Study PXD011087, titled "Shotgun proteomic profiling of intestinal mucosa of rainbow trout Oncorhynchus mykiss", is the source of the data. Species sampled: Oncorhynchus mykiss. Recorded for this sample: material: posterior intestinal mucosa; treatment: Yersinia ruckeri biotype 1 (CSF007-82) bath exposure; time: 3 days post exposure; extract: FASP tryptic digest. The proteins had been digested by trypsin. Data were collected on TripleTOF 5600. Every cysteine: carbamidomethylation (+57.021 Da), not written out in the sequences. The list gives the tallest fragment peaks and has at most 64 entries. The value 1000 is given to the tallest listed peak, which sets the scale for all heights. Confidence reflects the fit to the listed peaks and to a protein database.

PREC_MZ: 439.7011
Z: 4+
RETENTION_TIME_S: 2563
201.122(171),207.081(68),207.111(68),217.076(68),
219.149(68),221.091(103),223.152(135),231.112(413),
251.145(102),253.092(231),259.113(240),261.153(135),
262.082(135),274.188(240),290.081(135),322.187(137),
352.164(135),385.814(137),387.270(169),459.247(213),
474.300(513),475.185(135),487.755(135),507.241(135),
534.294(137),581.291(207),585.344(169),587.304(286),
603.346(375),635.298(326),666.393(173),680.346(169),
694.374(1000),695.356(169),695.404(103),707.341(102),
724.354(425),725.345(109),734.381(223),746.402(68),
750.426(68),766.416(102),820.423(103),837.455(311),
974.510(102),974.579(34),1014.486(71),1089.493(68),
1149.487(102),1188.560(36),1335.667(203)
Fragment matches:
m/z 322.187: y2+ +FR
m/z 459.247: y3+ +H
m/z 587.304: y4+ +Q
m/z 724.354: y5+ +H
m/z 837.455: y6+ +L
m/z 974.510: y7+ +H
m/z 487.755: y7++
m/z 1335.667: y10+ +FVD
m/z 707.341: y5-NH3+
m/z 820.423: y6-NH3+
Hits: {"MCEFVDHLHQHFR": "secure"}
Modifications: only the fixed ones
Chemical formula: C77H110N24O20S2
Precursor mass error: -0.9 ppm
Intensity explained: 22%
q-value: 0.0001
Neutral mass: 1754.775 Da
Order not shown by the fragments: M1-E3, F4-D6, F12-R13